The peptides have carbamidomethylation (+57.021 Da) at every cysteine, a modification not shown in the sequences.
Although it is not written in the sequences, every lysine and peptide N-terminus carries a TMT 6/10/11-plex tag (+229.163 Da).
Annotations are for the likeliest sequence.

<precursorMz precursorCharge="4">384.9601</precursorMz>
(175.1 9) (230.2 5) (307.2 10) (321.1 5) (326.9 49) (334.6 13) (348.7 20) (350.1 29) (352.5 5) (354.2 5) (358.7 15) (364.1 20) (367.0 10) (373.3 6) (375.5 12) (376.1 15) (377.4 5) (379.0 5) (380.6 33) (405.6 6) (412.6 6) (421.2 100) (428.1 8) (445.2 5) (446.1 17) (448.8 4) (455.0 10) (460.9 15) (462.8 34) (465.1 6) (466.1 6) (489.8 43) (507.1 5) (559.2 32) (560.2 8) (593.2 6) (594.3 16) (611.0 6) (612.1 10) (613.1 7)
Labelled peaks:
175.1	y1 +R
445.2	y3 +NR
307.2	y5(2+) +PA
364.1	y6(2+) +N
421.2	y7(2+) +N
489.8	y8(2+) +H
326.9	y8(3+)
446.1	b2 +ES
559.2	b3 +L
348.7	b4(2+) +H
405.6	b5(2+) +N
462.8	b6(2+) +N
455.0	b10(3+)
380.6	precursor-18(4+)
560.2	b3 iso1
Likeliest peptide: ESLHNNPANRR (0.99)
Mass error: -0.4 ppm
Intensity explained: 64%
Cleavages seen: 7 of 10
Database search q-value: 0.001
Protein: Voltage-dependent calcium channel gamma-3 subunit (Cacng3, Q9JJV5)
Protein positions: 301-311
Neutral mass: 1535.811 Da

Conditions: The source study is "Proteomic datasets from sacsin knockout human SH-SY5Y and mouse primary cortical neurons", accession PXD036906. This one is from Mus musculus. The peptides come from proteins digested with trypsin. Fragmentation type: CID. MS2 resolution: low (0.5 m/z tolerance).